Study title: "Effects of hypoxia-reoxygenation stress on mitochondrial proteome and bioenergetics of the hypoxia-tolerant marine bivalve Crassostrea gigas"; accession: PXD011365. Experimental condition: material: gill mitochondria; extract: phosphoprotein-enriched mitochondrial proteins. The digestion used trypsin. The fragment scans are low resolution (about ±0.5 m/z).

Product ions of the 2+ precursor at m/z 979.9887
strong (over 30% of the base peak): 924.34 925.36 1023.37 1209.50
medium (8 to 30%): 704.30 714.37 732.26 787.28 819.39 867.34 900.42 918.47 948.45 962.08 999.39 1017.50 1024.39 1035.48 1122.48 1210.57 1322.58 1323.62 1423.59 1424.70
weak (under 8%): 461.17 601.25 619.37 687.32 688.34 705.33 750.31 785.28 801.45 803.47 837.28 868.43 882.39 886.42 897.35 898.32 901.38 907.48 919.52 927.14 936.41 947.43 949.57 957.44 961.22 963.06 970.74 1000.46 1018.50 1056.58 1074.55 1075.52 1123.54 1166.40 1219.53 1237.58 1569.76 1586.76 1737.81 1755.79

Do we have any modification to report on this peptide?
Negative.

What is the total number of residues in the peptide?
Length: 19 residues.

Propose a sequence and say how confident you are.
1) LGTTYTLSVVGYNEAGEGK | 99%

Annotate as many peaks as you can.
461.17	y5
619.37	b6-H2O
687.32	y7-NH3
704.30	y7
705.33	y7 M+1
732.26	b7-H2O
750.31	b7
819.39	b8-H2O
837.28	b8
867.34	y8
868.43	y8 M+1
918.47	b9-H2O
919.52	b9-H2O M+1
924.34	y9
925.36	y9 M+1
936.41	b9
1017.50	b10-H2O
1023.37	y10
1024.39	y10 M+1
1035.48	b10
1074.55	b11-H2O
1075.52	b11-NH3
1122.48	y11
1123.54	y11 M+1
1209.50	y12
1210.57	y12 M+1
1237.58	b12-H2O
1322.58	y13
1323.62	y13 M+1
1423.59	y14
1424.70	y14 M+1
1586.76	y15
1737.81	b17-H2O
1755.79	b17

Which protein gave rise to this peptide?
protein-tyrosine-phosphatase (A0A8W8J8L1), residues 525 to 543; number of other genes with the same peptide: 3.